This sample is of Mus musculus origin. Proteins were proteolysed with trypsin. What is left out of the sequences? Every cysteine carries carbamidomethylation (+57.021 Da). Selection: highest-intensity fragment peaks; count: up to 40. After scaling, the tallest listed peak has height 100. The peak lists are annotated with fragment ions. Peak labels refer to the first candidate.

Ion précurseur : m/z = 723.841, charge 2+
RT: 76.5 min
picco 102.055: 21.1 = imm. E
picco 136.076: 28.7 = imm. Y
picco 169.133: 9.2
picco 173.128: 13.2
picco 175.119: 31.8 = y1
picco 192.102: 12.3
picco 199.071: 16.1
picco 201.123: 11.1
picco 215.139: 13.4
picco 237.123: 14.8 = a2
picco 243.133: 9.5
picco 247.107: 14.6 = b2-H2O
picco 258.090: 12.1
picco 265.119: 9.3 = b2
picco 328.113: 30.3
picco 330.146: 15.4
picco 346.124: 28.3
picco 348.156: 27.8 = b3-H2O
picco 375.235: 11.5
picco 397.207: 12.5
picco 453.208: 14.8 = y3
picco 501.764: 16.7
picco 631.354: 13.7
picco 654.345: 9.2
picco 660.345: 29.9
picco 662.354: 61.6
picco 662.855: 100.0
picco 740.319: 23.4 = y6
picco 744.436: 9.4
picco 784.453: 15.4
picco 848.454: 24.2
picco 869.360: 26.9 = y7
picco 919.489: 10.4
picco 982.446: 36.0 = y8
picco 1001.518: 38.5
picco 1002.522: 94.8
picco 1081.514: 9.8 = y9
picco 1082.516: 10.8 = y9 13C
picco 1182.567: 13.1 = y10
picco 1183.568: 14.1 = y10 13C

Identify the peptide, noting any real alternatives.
{"YTTVLETADYDR": "firm, 99%"}

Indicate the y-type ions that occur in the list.
y1, y3, y6, y7, y8, y9 and y10.

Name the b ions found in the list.
b2.

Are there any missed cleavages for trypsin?
None.

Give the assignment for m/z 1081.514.
m/z 1081.514 is assigned as y9, that is, the last 9 residues (VLETADYDR), charge 1+.